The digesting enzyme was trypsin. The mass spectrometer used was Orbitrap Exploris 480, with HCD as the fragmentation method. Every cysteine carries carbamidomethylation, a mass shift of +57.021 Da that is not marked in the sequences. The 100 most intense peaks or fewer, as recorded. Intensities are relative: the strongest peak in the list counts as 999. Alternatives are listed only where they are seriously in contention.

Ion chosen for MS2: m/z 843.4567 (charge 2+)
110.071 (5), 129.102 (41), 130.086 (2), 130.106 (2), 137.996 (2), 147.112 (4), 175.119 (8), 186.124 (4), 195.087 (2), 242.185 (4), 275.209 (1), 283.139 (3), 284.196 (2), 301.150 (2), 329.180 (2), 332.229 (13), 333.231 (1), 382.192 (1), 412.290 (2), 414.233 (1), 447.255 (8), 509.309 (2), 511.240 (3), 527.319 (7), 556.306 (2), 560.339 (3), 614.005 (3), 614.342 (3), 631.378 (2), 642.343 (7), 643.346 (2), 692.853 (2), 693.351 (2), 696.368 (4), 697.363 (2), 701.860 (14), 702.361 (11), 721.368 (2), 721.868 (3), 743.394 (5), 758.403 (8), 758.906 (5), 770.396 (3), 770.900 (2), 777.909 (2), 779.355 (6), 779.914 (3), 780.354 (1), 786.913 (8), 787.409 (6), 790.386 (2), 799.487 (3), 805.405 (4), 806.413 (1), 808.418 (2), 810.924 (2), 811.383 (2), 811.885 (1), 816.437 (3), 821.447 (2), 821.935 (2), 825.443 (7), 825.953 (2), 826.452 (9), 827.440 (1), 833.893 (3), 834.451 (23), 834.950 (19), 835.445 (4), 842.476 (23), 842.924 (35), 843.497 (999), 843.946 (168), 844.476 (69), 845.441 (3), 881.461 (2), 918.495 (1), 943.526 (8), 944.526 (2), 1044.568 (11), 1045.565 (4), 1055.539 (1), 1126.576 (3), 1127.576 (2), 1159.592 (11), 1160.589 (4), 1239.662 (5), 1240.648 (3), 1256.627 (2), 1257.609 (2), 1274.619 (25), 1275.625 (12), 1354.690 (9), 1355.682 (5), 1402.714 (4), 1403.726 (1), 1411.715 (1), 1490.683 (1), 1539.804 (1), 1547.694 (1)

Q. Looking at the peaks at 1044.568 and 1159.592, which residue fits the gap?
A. Taking the difference yields 115.024, in agreement with aspartate (D), residue mass 115.027.

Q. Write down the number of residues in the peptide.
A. It has 16 residues.

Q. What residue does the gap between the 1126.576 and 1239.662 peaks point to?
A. Here the gap is 113.086, a match for leucine or isoleucine (L/I) with its residue mass of 113.084.

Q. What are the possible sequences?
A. LGLKDDTTPNAIDGKK
Confidence: 99%

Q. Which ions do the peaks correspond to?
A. y1-H2O at 129.102; y12 at 1274.619; p-H2O(2+) at 834.451; p-H2O(2+) 13C at 834.950; y13(2+) at 701.860; y3 at 332.229; y12 13C at 1275.625; y10 at 1044.568; y11 at 1159.592; y13(2+) 13C at 702.361; b13 at 1354.690; y4 at 447.255; y15(2+) at 786.913; y14(2+) at 758.403; y9 at 943.526; y8-NH3 at 825.443; b6 at 642.343; b5 at 527.319; y15(2+) 13C at 787.409; b12 at 1239.662; b7 at 743.394; y14(2+) 13C at 758.906; y1 at 147.112; int. GK at 186.124; y11 13C at 1160.589; y10 13C at 1045.565; int. LK at 242.185; p-H2O(2+) 13C2 at 835.445; y13 at 1402.714; b11 at 1126.576; y5 at 560.339; b15(2+) at 770.396; y6-NH3 at 614.342; int. PNA at 283.139; y13-NH3(2+) at 693.351; y12-NH3 at 1257.609; y9 13C at 944.526; y12-H2O at 1256.627; y6 at 631.378; b4 at 412.290; b3 at 284.196; b11 13C at 1127.576; y13-H2O(2+) at 692.853; b15(2+) 13C at 770.900; y15-H2O(2+) at 777.909; b6 13C at 643.346; y1-NH3 at 130.086; int. DGK at 301.150; b5-H2O at 509.309; y1-H2O 13C at 130.106; y13 13C at 1403.726; b15 at 1539.804; y3 13C at 333.231; b14 at 1411.715; b10 at 1055.539; int. GLKD at 414.233; y2 at 275.209

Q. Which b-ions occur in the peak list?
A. b3, b4, b5, b6, b7, b10, b11, b12, b13, b14 and b15.

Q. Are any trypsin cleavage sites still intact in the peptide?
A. The missed-cleavage count is 2, with no cut after K4 and K15.

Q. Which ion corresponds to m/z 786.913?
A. m/z 786.913 is y15(2+): the last 15 residues (GLKDDTTPNAIDGKK), charge 2+.

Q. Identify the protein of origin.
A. beta-N-acetylhexosaminidase (exo I_2, A0A6N2WNU0, Bacteroides intestinalis), residues 392 to 407; number of other genes with the same peptide: 6.